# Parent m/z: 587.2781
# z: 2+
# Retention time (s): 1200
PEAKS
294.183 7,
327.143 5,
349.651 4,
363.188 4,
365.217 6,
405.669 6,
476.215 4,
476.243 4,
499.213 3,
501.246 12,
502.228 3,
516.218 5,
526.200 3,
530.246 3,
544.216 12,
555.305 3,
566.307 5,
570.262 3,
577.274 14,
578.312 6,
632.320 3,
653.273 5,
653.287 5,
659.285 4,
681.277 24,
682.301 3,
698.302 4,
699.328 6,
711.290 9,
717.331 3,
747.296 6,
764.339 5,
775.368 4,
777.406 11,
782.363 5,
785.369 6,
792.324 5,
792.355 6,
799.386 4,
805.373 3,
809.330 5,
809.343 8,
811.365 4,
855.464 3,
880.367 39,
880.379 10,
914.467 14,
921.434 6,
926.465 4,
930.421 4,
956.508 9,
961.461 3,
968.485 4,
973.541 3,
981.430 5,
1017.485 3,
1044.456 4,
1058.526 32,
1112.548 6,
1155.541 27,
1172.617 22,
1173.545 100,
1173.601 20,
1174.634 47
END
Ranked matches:
1. DGSHFHQAFK 99%
Molecular formula: C53H72N16O15 | Precursor error: +4.5 ppm | Matched intensity: 44% | Backbone bonds with an ion: 8 of 9 | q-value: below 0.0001 | Order not shown by the fragments: F9-K10
Explained peaks:
y2	294.18
y3	365.22
y6	777.41
y7	914.47
y8^2	501.25
y9	1058.53
b5	544.22
b6	681.28
b7	809.33
b8	880.37
y4-NH3	476.24
b5-H2O	526.20
a5	516.22
parent	1173.55

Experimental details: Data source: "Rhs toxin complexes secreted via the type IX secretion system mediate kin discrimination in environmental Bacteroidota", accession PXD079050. The analysed material came from Chryseobacterium nematophagum. Protein digestion was performed with trypsin. MS instrument: timsTOF HT.